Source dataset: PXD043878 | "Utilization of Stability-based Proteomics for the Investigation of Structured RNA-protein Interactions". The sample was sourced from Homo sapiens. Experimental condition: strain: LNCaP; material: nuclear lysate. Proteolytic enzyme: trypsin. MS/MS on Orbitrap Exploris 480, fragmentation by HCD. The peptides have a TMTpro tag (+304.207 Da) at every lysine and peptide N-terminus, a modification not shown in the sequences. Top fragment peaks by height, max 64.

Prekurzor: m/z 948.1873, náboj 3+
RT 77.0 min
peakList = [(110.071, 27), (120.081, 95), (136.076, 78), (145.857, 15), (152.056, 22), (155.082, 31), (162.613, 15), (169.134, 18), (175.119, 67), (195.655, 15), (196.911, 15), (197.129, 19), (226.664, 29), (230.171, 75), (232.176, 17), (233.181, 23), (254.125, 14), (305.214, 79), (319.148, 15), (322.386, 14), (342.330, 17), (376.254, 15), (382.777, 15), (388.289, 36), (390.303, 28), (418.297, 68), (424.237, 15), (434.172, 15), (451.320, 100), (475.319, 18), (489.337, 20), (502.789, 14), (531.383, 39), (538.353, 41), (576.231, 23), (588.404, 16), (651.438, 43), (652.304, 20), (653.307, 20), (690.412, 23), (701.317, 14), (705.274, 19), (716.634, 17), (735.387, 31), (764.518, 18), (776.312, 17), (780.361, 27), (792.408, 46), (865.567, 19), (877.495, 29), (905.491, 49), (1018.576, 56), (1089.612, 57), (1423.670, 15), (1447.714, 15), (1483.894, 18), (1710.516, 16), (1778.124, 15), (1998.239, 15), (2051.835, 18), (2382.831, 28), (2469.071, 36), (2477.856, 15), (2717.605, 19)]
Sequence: EVSDGIIAPGYEEEALTILSK
Chance of being right: 99%
Other candidates: none in contention
Mods: only the fixed ones
Explained intensity: 37%
Cleavages seen: 10 of 20
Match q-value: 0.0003
Protein's organism: Homo sapiens
Measured neutral mass: 2841.540 Da
Labelled peaks:
m/z 136.076: imm Y
m/z 305.214: whole tag
m/z 451.320: y1+
m/z 538.353: y2+
m/z 576.231: int. PGYEE
m/z 651.438: y3+
m/z 705.274: int. PGYEEE
m/z 735.387: b4+
m/z 764.518: y4+
m/z 792.408: b5+
m/z 865.567: y5+
m/z 877.495: a6+
m/z 905.491: b6+
m/z 1018.576: b7+
m/z 1089.612: b8+